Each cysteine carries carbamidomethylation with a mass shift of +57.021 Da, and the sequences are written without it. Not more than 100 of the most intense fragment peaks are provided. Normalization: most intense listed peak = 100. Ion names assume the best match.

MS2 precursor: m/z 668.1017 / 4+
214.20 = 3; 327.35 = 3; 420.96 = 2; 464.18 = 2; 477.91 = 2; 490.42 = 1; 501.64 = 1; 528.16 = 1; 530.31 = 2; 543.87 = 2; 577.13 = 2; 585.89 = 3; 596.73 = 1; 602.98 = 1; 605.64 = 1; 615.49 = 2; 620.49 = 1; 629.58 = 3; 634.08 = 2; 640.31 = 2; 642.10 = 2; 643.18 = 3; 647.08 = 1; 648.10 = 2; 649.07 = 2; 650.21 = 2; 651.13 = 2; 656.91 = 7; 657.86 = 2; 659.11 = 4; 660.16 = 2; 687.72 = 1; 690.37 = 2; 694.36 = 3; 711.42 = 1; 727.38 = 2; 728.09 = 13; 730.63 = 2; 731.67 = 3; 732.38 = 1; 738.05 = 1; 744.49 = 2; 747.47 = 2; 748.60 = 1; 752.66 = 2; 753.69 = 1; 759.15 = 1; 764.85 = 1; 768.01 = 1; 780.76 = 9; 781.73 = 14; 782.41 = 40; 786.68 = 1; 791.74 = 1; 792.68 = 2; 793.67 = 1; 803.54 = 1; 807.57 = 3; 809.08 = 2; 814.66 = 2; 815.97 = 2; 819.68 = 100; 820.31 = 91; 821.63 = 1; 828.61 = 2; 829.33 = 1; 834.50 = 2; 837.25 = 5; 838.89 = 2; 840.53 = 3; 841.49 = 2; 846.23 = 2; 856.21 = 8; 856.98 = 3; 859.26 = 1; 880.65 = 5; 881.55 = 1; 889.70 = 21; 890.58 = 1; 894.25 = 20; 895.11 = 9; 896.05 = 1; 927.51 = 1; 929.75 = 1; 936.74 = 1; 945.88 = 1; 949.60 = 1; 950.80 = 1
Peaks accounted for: 629.58 y5, 781.73 y19^3, 819.68 y20^3, 214.20 b2, 327.35 b3
Putative peptide: NVIYPDRVEPLYQEIPNAVHFR - 80%
Neutral mass: 2668.378 Da

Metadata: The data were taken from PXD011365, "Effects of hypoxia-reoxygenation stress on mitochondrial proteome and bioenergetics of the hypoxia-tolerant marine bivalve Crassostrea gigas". The sample is from Magallana gigas. Conditions of this sample: material: gill mitochondria; extract: phosphoprotein-enriched mitochondrial proteins. Peptides were produced with trypsin as the protease. MS2 resolution: low (0.5 m/z tolerance).